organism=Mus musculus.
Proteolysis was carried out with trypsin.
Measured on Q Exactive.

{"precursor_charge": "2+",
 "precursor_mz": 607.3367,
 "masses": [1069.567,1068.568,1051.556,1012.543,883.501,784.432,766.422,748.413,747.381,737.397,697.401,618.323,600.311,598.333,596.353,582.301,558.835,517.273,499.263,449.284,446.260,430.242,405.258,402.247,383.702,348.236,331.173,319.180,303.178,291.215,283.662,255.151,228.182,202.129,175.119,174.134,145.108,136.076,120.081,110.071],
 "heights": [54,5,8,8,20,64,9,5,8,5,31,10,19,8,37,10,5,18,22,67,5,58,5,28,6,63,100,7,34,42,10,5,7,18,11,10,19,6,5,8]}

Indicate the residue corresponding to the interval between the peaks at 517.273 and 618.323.
The gap is 101.050, which matches threonine (T), residue mass 101.048.

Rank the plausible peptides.
[iTRAQ4plex]-GEVSTFTGK[iTRAQ4plex] [99%]

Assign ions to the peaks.
120.08 -> F immonium; 145.11 -> cleaved tag; 174.13 -> a(1); 202.13 -> b(1); 291.22 -> y(1); 303.18 -> a(2); 331.17 -> b(2); 348.24 -> y(2); 402.25 -> a(3); 430.24 -> b(3); 449.28 -> y(3); 499.26 -> b(4)-H2O; 517.27 -> b(4); 596.35 -> y(4); 598.33 -> p-H2O^2+; 600.31 -> b(5)-H2O; 618.32 -> b(5); 697.40 -> y(5); 747.38 -> b(6)-H2O; 766.42 -> y(6)-H2O; 784.43 -> y(6); 883.50 -> y(7); 1012.54 -> y(8)

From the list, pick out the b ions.
b1, b2, b3, b4 and b5.